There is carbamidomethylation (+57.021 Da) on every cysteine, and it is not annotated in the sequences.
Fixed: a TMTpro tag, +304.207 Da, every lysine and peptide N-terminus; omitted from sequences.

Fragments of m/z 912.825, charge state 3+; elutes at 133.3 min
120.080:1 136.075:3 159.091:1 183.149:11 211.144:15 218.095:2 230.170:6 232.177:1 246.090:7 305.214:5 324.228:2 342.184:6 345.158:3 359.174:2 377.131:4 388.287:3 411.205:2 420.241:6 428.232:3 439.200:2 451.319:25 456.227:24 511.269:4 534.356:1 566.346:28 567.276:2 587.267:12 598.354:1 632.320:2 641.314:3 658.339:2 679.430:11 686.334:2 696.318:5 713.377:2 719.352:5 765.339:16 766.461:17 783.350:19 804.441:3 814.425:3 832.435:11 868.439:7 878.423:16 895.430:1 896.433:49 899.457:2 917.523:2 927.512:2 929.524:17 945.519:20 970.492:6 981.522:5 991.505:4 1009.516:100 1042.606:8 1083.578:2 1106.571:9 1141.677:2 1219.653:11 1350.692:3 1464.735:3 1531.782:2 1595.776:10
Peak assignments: y1 +K (451.319), y2 +D (566.346), y3 +I (679.430), y4 +S (766.461), y5 +Y (929.524), y6 +I (1042.606), y7 +V (1141.677), b1 +D (420.241), b2 +M[+15.9949] (567.276), b3 +E (696.318), b4 +S (783.350), b5 +L (896.433), b6 +L (1009.516), b7 +P (1106.571), b8 +L (1219.653), b9 +M (1350.692), b10 +N (1464.735), b11 +M (1595.776), b3-CH4SO (632.320), b4-CH4SO (719.352), b4-H2O (765.339), b5-CH4SO (832.435), b5-H2O (878.423), b6-CH4SO (945.519), b6-H2O (991.505), b11-CH4SO (1531.782), a5 (868.439), a6 (981.522), int LP-CO (183.149), int LP (211.144), int MN-CO (218.095), int MN (246.090), int LLP (324.228), int PLM (342.184), int NMV (345.158), int LMN (359.174), int MNM (377.131), int PLMN (456.227), int PLMNM (587.267), int PLMNMV (686.334), imm. Y (136.075), whole tag (305.214)
Call: DM[+15.9949]ESLLPLMNMVIYSIDK (confidence 99%)
Monoisotopic mass: 2735.4445 Da; Matched intensity: 90%; Backbone bonds with an ion: 17 of 17; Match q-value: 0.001; Organism: Mus musculus; Observed mass: 2735.453 Da

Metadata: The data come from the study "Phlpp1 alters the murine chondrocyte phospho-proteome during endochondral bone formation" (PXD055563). The sample derives from Mus musculus. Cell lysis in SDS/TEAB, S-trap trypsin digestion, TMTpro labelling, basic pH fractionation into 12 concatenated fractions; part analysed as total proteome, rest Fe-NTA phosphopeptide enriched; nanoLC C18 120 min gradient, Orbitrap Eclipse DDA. Recorded for this sample: material: chondrocytes; extract: total protein (unenriched); fraction: 03. Proteins were digested with trypsin.